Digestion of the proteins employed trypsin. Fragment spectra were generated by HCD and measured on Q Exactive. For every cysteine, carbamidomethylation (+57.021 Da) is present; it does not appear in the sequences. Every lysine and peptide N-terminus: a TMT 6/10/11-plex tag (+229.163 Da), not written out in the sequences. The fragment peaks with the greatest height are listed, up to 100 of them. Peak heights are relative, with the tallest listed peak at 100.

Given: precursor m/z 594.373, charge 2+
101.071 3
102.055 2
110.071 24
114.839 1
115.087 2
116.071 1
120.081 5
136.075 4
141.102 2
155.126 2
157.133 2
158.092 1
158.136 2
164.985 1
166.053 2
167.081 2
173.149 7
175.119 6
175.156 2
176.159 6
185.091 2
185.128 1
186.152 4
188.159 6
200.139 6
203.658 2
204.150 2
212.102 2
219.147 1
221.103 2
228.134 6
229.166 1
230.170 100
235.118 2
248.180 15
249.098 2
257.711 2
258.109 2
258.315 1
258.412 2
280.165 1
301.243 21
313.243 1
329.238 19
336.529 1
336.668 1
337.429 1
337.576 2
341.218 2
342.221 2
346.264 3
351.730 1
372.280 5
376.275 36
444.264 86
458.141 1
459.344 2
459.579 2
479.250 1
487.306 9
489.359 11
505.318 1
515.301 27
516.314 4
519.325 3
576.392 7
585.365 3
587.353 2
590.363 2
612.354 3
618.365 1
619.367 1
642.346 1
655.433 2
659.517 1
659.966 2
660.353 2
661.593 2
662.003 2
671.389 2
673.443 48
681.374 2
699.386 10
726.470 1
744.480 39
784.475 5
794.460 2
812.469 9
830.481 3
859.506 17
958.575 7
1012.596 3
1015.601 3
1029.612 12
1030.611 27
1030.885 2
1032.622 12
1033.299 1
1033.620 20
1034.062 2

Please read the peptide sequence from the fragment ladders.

The precursor m/z of 594.373 at charge 2+ translates to a neutral mass of 1186.731 Da.

For the y series, read from the C-terminus and start from water plus a proton (19.018):
y1 376.275: +357.257 = K(+229.16)
y2 489.359: +113.084 = L/I
y3 576.392: +87.033 = S
y4 673.443: +97.051 = P
y5 744.480: +71.037 = A
y6 859.506: +115.026 = D
Intact peptide (MH+) less the final y ion: 328.23 = V with the terminal +229.16

Reading from the N-terminal end, the b series starts at a proton (1.007):
b1 329.238: +328.231 = V with the terminal +229.16
b2 444.264: +115.026 = D
b3 515.301: +71.037 = A
b4 612.354: +97.053 = P
b5 699.386: +87.032 = S
b6 812.469: +113.083 = L/I
MH+ less water exceeds the last b ion by 357.26, corresponding to K(+229.16)

The peptide assignment is VDAPSLK, for which the calculated mass is 1186.733 Da. Caveat: nothing in these steps tells L from I.

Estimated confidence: very high, 99%
Peak annotations: int PS-H2O 167.081, int PS 185.091, intact tag 230.170, a1+ 301.243, b1+ 329.238, y1+ 376.275, b2+ 444.264, a3+ 487.306, y2+ 489.359, b3+ 515.301, y3+ 576.392, precursor-H2O++ 585.365, b4+ 612.354, y4-H2O+ 655.433, a5+ 671.389, y4+ 673.443, b5-H2O+ 681.374, b5+ 699.386, y5-H2O+ 726.470, y5+ 744.480, a6+ 784.475, b6-H2O+ 794.460, b6+ 812.469, y6+ 859.506